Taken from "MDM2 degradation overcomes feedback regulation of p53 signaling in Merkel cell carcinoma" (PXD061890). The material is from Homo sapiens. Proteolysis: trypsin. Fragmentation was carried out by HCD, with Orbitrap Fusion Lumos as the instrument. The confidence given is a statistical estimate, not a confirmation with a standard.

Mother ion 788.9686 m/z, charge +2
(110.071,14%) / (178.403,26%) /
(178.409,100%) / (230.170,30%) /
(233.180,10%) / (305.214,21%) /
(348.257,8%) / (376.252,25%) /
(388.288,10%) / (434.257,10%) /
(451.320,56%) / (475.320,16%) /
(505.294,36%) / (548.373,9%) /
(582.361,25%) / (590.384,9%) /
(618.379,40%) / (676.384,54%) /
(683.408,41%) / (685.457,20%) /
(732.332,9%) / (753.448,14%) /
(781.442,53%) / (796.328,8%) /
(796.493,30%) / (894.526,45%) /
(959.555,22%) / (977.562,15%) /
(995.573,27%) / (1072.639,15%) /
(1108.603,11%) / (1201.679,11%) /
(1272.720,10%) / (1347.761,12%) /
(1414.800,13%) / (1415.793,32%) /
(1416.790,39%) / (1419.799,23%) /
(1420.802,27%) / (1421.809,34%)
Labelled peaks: y1 451.320, b4 781.442, b5 894.526, y3 683.408, b3 618.379, b2 505.294, y4 796.493, b6 995.573, b1 376.252, y2 582.361, y5 959.555, intact tag 305.214, y6 1072.639, b6-H2O 977.562, a4 753.448, b7-H2O 1108.603, y7 1201.679, a3 590.384, a1 348.257
Peptide candidates:
1) [TMTpro]-AELYLTMK[TMTpro]: 99%
Theoretical neutral mass: 1575.9191 Da
Precursor error: +2.2 ppm
Bonds covered: 7 of 7
Measured neutral mass: 1575.923 Da
Order not fixed by the main ion series: none